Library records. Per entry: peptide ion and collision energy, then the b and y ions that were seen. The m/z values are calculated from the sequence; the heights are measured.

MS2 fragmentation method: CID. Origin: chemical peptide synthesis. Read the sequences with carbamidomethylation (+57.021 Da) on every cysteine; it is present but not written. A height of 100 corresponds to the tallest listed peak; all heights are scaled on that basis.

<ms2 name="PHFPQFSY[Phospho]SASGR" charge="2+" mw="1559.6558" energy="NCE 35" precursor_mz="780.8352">
<mz>235.119 319.172 382.187 390.210 477.242 590.245 607.299 621.753 663.779 665.269 693.779 720.271 732.309 754.367 807.303 841.399 954.372 1082.430 1084.429 1179.483 1242.498 1326.551 1386.551</mz>
<height>26.0 2.0 15.0 2.0 2.0 4.0 3.0 1.0 30.0 2.0 1.0 4.0 18.0 7.0 7.0 2.0 9.0 3.0 2.0 100.0 3.0 28.0 1.0</height>
<ann>"b2" "y3" "b3" "y4" "y5" "y10++" "b5" "b10++" "y11++" "b11++" "b12++" "y6" "y12++" "b6" "y7" "b7" "y8" "y9" "b8" "y10" "b10" "y11" "b12"</ann>
</ms2>

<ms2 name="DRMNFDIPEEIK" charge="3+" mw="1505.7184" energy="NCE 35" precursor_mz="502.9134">
<mz>260.197 272.135 308.171 332.647 364.713 389.239 390.161 422.227 446.703 495.761 517.219 518.282 615.335 624.272 664.287 680.814 728.419 779.314 843.446 892.398</mz>
<height>3.0 1.0 52.0 5.0 8.0 2.0 18.0 3.0 96.0 2.0 3.0 6.0 100.0 2.0 4.0 5.0 8.0 24.0 5.0 17.0</height>
<ann>"y2" "b2" "y5++" "b5++" "y6++" "y3" "b6++" "y7++" "b7++" "y8++" "b4" "y4" "y5" "b10++" "b5" "b11++" "y6" "b6" "y7" "b7"</ann>
</ms2>

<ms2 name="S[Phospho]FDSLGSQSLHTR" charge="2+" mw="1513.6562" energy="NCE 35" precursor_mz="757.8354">
<mz>276.167 315.074 371.204 413.226 414.720 430.101 443.230 499.773 517.133 526.310 543.289 600.802 613.342 630.217 670.780 674.336 687.239 741.400 774.271 828.432 885.454 902.329 989.361 998.538 1085.570 1102.445 1200.597 1239.504 1340.552</mz>
<height>15.0 6.0 1.0 37.0 8.0 3.0 5.0 7.0 9.0 17.0 99.0 52.0 40.0 3.0 5.0 63.0 6.0 25.0 2.0 34.0 100.0 2.0 2.0 18.0 24.0 1.0 2.0 11.0 3.0</height>
<ann>"y2" "b2" "y6++" "y3" "y7++" "b3" "y8++" "y9++" "b4" "y4" "y10++" "y11++" "y5" "b5" "b12++" "y12++" "b6" "y6" "b7" "y7" "y8" "b8" "b9" "y9" "y10" "b10" "y11" "b11" "b12"</ann>
</ms2>

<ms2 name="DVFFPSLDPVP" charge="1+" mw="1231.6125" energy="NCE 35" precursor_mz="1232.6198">
<mz>427.219 509.239 606.292 693.324 724.388 806.408 871.456 921.435 1018.524 1117.556</mz>
<height>1.0 2.0 1.0 1.0 32.0 17.0 20.0 27.0 9.0 100.0</height>
<ann>"y4" "b4" "b5" "b6" "y7" "b7" "y8" "b8" "y9" "b10"</ann>
</ms2>

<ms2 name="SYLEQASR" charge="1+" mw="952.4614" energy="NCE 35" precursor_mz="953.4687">
<mz>333.188 364.187 461.247 493.229 590.289 621.288 692.325 703.373 779.357 866.437</mz>
<height>7.0 13.0 100.0 14.0 13.0 7.0 23.0 13.0 7.0 7.0</height>
<ann>"y3" "b3" "y4" "b4" "y5" "b5" "b6" "y6" "b7" "y7"</ann>
</ms2>

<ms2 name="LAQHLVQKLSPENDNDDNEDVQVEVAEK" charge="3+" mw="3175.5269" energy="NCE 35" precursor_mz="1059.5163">
<mz>347.193 395.732 446.261 450.246 451.253 508.767 559.838 563.330 575.304 608.364 630.309 662.398 672.885 674.372 729.907 787.420 790.457 802.430 844.442 859.871 901.499 916.893 918.552 959.469 1016.526 1029.940 1031.636 1073.456 1081.011 1118.668 1129.998 1138.525 1145.568 1188.059 1194.046 1215.721 1252.088 1258.075 1259.611 1301.623 1307.609 1344.763 1364.151 1366.144 1374.638 1415.678 1432.681 1451.197 1458.806 1489.665 1515.718 1573.833 1603.708 1718.735 1832.778</mz>
<height>9.0 2.0 9.0 4.0 2.0 2.0 5.0 12.0 15.0 1.0 1.0 10.0 4.0 14.0 4.0 8.0 12.0 21.0 3.0 3.0 41.0 3.0 15.0 26.0 30.0 100.0 22.0 8.0 5.0 49.0 7.0 26.0 10.0 18.0 15.0 3.0 19.0 6.0 23.0 21.0 29.0 7.0 17.0 20.0 20.0 20.0 15.0 8.0 1.0 7.0 11.0 1.0 13.0 3.0 4.0</height>
<ann>"y3" "b7++" "y4" "b4" "y8++" "y9++" "b10++" "b5" "y5" "b11++" "y11++" "b6" "b12++" "y6" "b13++" "b14++" "b7" "y7" "b15++" "y15++" "y8" "y16++" "b8" "b17++" "y9" "y18++" "b9" "y19++" "b19++" "b10" "y20++" "b20++" "y10" "b21++" "y21++" "b11" "b22++" "y22++" "y11" "b23++" "y23++" "b12" "y24++" "b24++" "y12" "b25++" "y25++" "b26++" "b13" "y13" "b27++" "b14" "y14" "y15" "y16"</ann>
</ms2>

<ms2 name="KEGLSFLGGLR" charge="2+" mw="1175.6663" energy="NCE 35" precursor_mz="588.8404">
<mz>175.119 258.145 288.203 315.166 345.224 375.219 402.246 416.732 428.250 431.761 445.243 460.272 501.785 515.282 524.793 662.351 749.430 775.435 832.456 862.515 889.478 919.536 1002.562 1048.579</mz>
<height>3.0 11.0 2.0 2.0 5.0 2.0 32.0 2.0 9.0 1.0 2.0 3.0 2.0 28.0 2.0 36.0 73.0 12.0 3.0 11.0 3.0 100.0 12.0 92.0</height>
<ann>"y1" "b2" "y2" "b3" "y3" "y7++" "y4" "b8++" "b4" "y8++" "b9++" "y9++" "b10++" "b5" "y10++" "b6" "y7" "b7" "b8" "y8" "b9" "y9" "b10" "y10"</ann>
</ms2>

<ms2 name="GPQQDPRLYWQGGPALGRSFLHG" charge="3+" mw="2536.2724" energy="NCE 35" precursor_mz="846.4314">
<mz>526.226 527.793 556.304 584.815 621.307 648.844 685.336 716.384 741.884 773.405 779.379 790.884 823.415 826.402 882.944 886.489 892.464 957.526 989.506 1006.534 1054.579 1055.527 1064.048 1106.556 1111.601 1128.077 1163.098 1168.622 1192.106 1241.606 1369.665 1426.686 1483.708</mz>
<height>13.0 8.0 3.0 2.0 1.0 3.0 4.0 3.0 6.0 9.0 1.0 2.0 2.0 2.0 2.0 8.0 1.0 2.0 3.0 100.0 9.0 9.0 3.0 7.0 2.0 7.0 51.0 8.0 2.0 2.0 2.0 1.0 2.0</height>
<ann>"b5" "y10++" "y11++" "y12++" "b10++" "y13++" "b11++" "y6" "y14++" "y7" "b7" "b14++" "y15++" "b15++" "b16++" "y8" "b8" "y9" "b18++" "y18++" "y10" "b9" "y19++" "b20++" "y11" "y20++" "b21++" "y12" "y21++" "b10" "b11" "b12" "b13"</ann>
</ms2>

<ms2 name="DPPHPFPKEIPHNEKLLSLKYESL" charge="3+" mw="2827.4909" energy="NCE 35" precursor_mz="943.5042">
<mz>835.959 892.501 1191.657 1260.187</mz>
<height>50.0 25.0 100.0 50.0</height>
<ann>"y14++" "y15++" "y20++" "y21++"</ann>
</ms2>

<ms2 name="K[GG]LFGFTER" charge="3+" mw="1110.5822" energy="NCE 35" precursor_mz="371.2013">
<mz>175.119 178.618 203.108 252.152 276.642 280.663 304.162 305.153 354.197 356.229 378.687 405.209 469.243 503.298 552.278 560.319 609.299 707.388 756.367</mz>
<height>6.0 2.0 18.0 25.0 18.0 10.0 24.0 24.0 64.0 79.0 29.0 100.0 2.0 28.0 14.0 15.0 28.0 10.0 2.0</height>
<ann>"y1" "b2++" "y3++" "b3++" "y4++" "b4++" "y2" "y5++" "b5++" "b2" "y6++" "y3" "b7++" "b3" "y4" "b4" "y5" "b5" "y6"</ann>
</ms2>

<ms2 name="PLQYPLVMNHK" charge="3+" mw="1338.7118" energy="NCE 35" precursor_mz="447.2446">
<mz>147.113 199.611 211.144 265.131 284.172 314.665 339.203 371.207 398.215 419.734 501.265 502.266 529.255 565.295 597.310 599.319 621.837 628.324 712.403 741.408 811.471 838.460 1001.524</mz>
<height>3.0 1.0 16.0 8.0 4.0 40.0 13.0 1.0 14.0 24.0 23.0 82.0 88.0 34.0 7.0 30.0 33.0 100.0 60.0 9.0 8.0 14.0 3.0</height>
<ann>"y1" "y3++" "b2" "y4++" "y2" "y5++" "b3" "y6++" "y3" "y7++" "y8++" "b4" "y4" "y9++" "b10++" "b5" "y10++" "y5" "b6" "y6" "b7" "y7" "y8"</ann>
</ms2>

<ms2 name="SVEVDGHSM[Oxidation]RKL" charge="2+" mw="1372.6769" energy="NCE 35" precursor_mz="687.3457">
<mz>316.150 415.219 416.298 422.727 480.240 530.246 557.751 563.333 594.296 621.798 650.365 724.326 787.424 811.358 844.446 959.473 1058.541</mz>
<height>15.0 10.0 10.0 25.0 10.0 60.0 10.0 10.0 35.0 80.0 25.0 10.0 10.0 5.0 100.0 25.0 10.0</height>
<ann>"b3" "b4" "y3" "y7++" "y8++" "b5" "b10++" "y4" "y10++" "b11++" "y5" "b7" "y6" "b8" "y7" "y8" "y9"</ann>
</ms2>

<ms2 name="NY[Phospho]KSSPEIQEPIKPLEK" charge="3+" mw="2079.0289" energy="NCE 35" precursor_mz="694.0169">
<mz>243.650 276.155 358.080 389.239 412.766 443.671 477.287 486.175 500.213 541.316 564.242 573.207 597.858 614.387 628.763 660.239 662.380 677.290 710.906 727.471 733.832 754.422 757.292 797.938 824.524 846.406 861.985 886.334 902.948 953.567 967.469 983.500 999.418 1081.625 1127.477 1194.709 1256.520 1466.656</mz>
<height>1.0 3.0 20.0 2.0 37.0 6.0 6.0 44.0 12.0 16.0 14.0 11.0 32.0 26.0 14.0 19.0 20.0 10.0 40.0 6.0 4.0 31.0 2.0 35.0 100.0 1.0 54.0 21.0 3.0 22.0 18.0 8.0 16.0 7.0 8.0 2.0 12.0 4.0</height>
<ann>"y4++" "y2" "b2" "y3" "y7++" "b7++" "y8++" "b3" "b8++" "y9++" "b9++" "b4" "y10++" "y5" "b10++" "b5" "y11++" "b11++" "y12++" "y6" "b12++" "y13++" "b6" "y14++" "y7" "b14++" "y15++" "b7" "b15++" "y8" "b16++" "y16++" "b8" "y9" "b9" "y10" "b10" "b12"</ann>
</ms2>